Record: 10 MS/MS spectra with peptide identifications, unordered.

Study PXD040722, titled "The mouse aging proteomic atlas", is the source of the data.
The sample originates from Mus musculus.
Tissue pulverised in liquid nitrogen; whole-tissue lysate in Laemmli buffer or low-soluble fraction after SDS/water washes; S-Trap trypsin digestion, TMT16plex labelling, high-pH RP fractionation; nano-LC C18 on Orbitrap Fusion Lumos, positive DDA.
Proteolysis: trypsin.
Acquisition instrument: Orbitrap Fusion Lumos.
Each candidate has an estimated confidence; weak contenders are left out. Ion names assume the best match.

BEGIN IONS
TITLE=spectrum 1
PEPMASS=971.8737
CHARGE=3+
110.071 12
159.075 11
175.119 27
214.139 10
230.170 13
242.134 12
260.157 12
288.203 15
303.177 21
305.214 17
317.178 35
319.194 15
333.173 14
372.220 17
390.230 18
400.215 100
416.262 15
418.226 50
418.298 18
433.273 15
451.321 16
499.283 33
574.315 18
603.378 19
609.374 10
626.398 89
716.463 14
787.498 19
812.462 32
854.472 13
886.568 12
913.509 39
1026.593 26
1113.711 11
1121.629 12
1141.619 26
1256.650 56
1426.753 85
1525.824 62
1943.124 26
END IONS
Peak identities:
305.214,whole tag
433.273,b1
451.321,y1
603.378,b3
716.463,b4
787.498,b5
886.568,b6
1113.711,y4
Putative IDs:
  [+304.2071]-QGLLAVFDAYDTSDK[+304.2071]ETK[+304.2071] | probable, 90%

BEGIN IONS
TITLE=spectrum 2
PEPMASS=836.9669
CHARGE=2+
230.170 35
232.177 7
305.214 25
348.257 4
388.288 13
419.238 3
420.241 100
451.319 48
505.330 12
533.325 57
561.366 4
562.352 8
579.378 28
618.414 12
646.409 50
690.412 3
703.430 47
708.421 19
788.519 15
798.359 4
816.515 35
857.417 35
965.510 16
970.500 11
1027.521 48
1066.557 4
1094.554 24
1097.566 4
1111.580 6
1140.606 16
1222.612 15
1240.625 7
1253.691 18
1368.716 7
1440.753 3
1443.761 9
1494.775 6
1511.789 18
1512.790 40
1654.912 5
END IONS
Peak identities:
305.214,whole tag
420.241,b1
451.319,y1
505.330,a2
533.325,b2
561.366,y2-H2O
562.352,y2-NH3
579.378,y2
618.414,a3
646.409,b3
690.412,y3-H2O
703.430,b4
708.421,y3
788.519,a5
816.515,b5
857.417,y4
965.510,b6
970.500,y5
1027.521,y6
1066.557,a7
1094.554,b7
1140.606,y7
1222.612,b8
1253.691,y8
Putative IDs:
  [+304.2071]-DLLGLC[+45.9877]EQK[+304.2071] | probable, 90%

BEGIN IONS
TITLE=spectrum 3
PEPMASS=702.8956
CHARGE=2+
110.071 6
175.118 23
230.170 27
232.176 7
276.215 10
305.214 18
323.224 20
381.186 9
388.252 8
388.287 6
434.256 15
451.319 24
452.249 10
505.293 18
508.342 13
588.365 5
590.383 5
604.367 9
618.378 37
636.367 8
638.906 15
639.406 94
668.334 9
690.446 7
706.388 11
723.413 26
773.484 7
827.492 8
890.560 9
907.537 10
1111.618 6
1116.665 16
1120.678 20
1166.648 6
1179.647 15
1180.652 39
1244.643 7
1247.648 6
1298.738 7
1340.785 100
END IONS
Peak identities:
175.118,y1
305.214,whole tag
434.256,b1
505.293,b2
590.383,a3
618.378,b3
723.413,y7-CH4SO
907.537,y9-CH4SO
1111.618,b8-H2O
Putative IDs:
  [+304.2071]-EALPPAM[+15.9949]VTR | probable, 90%

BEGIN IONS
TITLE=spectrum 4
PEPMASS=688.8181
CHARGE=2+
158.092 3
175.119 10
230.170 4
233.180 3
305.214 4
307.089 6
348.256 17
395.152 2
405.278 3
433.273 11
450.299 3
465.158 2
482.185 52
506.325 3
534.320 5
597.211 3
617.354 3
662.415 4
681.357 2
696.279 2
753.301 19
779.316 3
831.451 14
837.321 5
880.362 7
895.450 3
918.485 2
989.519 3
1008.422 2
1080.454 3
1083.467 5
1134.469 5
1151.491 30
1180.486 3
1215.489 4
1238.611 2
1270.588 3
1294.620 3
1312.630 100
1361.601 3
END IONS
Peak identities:
158.092,y1-NH3
175.119,y1
305.214,whole tag
307.089,y2-NH3
395.152,y3
405.278,a1
433.273,b1
465.158,y4-NH3
482.185,y4
506.325,a2
534.320,b2
597.211,y5
617.354,b3-CH4SO
681.357,b3
696.279,y6
779.316,y7-CH4SO
831.451,b5-CH4SO
880.362,y8-CH4SO
895.450,b5
918.485,b6-CH4SO
989.519,b7-CH4SO
Putative IDs:
  [+304.2071]-QTM[+15.9949]VDSAC[+45.9877]R | probable, 90%

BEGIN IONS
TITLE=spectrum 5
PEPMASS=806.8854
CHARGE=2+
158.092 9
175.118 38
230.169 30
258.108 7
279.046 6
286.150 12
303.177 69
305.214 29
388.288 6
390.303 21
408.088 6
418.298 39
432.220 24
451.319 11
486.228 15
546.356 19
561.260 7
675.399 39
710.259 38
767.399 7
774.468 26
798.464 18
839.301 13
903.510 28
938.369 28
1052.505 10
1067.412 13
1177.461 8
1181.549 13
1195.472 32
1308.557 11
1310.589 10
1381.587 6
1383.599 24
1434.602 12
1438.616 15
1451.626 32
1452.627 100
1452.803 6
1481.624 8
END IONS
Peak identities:
158.092,y1-NH3
175.118,y1
258.108,internal-QE
279.046,internal-EC[+45.9877]
286.150,y2-NH3
303.177,y2
305.214,whole tag
390.303,a1
408.088,internal-EC[+45.9877]E
418.298,b1
432.220,y3
546.356,b2
561.260,y4
675.399,b3
710.259,y5
774.468,b4
839.301,y6
903.510,b5
938.369,y7
1052.505,b6
1067.412,y8
1177.461,y9-H2O
1181.549,b7
1195.472,y9
1310.589,b8
Putative IDs:
  [+304.2071]-LQEVEC[+45.9877]EEQR | probable, 90%

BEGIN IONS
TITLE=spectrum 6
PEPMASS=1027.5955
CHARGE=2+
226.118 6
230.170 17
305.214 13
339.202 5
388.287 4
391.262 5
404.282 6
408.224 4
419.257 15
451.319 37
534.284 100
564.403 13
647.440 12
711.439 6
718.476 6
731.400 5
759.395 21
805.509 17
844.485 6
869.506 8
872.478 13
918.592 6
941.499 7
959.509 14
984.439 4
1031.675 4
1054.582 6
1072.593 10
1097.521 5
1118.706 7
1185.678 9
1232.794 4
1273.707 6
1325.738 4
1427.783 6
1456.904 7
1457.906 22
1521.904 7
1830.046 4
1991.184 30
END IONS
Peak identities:
226.118,internal-PQ
305.214,whole tag
339.202,internal-PQL
391.262,a1
419.257,b1
451.319,y1
534.284,b2
564.403,y2
647.440,y3-CH4SO
711.439,y3
718.476,y4-CH4SO
731.400,a4
759.395,b4
805.509,y5-CH4SO
844.485,a5
869.506,y5
872.478,b5
918.592,y6-CH4SO
941.499,b6-H2O
959.509,b6
1031.675,y7-CH4SO
1054.582,b7-H2O
1072.593,b7
1118.706,y8-CH4SO
1185.678,b8
1325.738,b10-H2O
1456.904,y11-CH4SO
Putative IDs:
  [+304.2071]-NDPQLSLISAM[+15.9949]IK[+304.2071] | confident, 99%

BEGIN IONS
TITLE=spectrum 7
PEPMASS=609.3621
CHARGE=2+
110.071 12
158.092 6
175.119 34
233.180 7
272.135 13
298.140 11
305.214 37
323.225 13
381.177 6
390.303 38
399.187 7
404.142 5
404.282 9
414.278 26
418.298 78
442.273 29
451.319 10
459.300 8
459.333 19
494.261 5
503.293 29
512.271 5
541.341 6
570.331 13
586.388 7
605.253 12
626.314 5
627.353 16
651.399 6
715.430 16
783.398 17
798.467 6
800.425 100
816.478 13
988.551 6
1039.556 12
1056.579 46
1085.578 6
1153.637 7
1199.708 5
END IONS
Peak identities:
158.092,y1-NH3
175.119,y1
272.135,y2-NH3
298.140,internal-PAE
305.214,whole tag
390.303,a1
399.187,internal-PAET
418.298,b1
503.293,y4
512.271,internal-PAETL
586.388,b3
626.314,internal-PAETLN
715.430,b4
783.398,y7-NH3
798.467,b5-H2O
800.425,y7
816.478,b5
Putative IDs:
  [+304.2071]-IPAETLNR | confident, 99%

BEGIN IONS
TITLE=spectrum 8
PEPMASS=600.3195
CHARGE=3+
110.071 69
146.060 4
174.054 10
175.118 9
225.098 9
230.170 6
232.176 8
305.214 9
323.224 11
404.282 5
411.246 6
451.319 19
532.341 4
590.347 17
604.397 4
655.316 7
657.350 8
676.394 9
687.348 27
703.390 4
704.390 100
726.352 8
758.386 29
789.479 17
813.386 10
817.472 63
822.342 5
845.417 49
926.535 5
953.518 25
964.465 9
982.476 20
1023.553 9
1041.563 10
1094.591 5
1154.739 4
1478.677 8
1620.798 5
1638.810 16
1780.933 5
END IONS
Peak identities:
110.071,Imm-H
225.098,internal-HS
305.214,whole tag
451.319,y1
590.347,b3
676.394,a4
687.348,y3
704.390,b4
758.386,y4
789.479,a5
817.472,b5
845.417,y5
964.465,y6-H2O
982.476,y6
1023.553,b7-H2O
1041.563,b7
1094.591,b8-H2O
Putative IDs:
  [+304.2071]-GDLNIHSASC[+45.9877]K[+304.2071] | probable, 90%

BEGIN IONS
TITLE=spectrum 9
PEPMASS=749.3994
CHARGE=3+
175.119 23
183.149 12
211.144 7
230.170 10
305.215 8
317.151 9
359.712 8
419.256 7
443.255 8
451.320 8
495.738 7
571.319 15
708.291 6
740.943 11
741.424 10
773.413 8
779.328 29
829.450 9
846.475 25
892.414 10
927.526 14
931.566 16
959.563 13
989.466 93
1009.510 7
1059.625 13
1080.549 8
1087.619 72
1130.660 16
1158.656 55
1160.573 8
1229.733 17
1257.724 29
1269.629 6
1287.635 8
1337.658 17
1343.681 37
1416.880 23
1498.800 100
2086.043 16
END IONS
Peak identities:
175.119,y1
183.149,internal-PI-CO
211.144,internal-PI
305.215,whole tag
359.712,b3^2
571.319,b7-NH3^2
708.291,y6
779.328,y7
829.450,b4-NH3
846.475,b4
892.414,y8
931.566,a5
959.563,b5
989.466,y9
1059.625,a6
1087.619,b6
1130.660,a7
1158.656,b7
1229.733,a8
1257.724,b8
1287.635,y12
Putative IDs:
  [+304.2071]-RQEQIQAVPIANC[+45.9877]QAAR | probable, 90%

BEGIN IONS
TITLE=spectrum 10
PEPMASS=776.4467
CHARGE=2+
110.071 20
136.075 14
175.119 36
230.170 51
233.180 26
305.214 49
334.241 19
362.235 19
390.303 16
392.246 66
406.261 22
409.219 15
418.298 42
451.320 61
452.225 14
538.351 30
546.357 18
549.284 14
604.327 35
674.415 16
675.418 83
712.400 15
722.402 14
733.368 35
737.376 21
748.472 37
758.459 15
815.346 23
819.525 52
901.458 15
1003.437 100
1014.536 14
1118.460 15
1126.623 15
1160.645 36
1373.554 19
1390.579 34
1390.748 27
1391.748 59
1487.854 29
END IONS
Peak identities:
305.214,whole tag
392.246,b1
451.320,y1
538.351,y2
604.327,b3
733.368,b4
819.525,y5
901.458,b6
1014.536,b7
1160.645,y8
Putative IDs:
  [+304.2071]-SPDEPALSK[+304.2071] | confident, 99%